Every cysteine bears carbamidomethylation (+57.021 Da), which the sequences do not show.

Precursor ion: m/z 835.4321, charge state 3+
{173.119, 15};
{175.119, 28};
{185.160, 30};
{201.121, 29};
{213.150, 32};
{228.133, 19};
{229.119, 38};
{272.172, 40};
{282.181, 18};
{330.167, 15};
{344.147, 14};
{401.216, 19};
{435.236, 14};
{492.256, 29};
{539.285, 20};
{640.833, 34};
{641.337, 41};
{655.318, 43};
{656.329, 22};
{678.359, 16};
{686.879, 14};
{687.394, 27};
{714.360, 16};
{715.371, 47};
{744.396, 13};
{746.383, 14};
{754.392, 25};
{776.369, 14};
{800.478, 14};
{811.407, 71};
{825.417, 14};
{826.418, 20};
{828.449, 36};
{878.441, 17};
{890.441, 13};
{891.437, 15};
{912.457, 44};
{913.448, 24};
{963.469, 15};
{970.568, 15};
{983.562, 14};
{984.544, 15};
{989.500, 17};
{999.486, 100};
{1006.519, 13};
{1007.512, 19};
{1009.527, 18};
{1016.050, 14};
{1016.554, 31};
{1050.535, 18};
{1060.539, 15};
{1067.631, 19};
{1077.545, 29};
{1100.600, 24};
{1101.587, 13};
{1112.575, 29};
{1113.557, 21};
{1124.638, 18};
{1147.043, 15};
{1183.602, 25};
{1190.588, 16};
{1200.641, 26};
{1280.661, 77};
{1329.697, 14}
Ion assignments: 175.119 [y1] | 272.172 [y2] | 435.236 [y3] | 492.256 [y4] | 655.318 [y5] | 754.392 [y6] | 811.407 [y7] | 912.457 [y8] | 999.486 [y9] | 1112.575 [y10] | 1183.602 [y11] | 1280.661 [y12] | 640.833 [y12 2+] | 714.360 [y13 2+] | 1006.519 [b10] | 1077.545 [b11] | 539.285 [b6-NH3] | 989.500 [b10-NH3] | 1060.539 [b11-NH3] | 282.181 [internal PAI] | 641.337 [y12 2+ 13C]
Likeliest peptide: LVAANSYTSVAFPAISTGVYGYPR (99%)
Modifications: none
Calculated monoisotopic mass: 2503.2747 Da
Intensity explained: 46%
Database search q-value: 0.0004
Order taken from the database: L1-V10

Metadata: Sample source (organism): Escherichia coli. Digestion of the proteins employed trypsin. The peptides were measured on Q Exactive HF.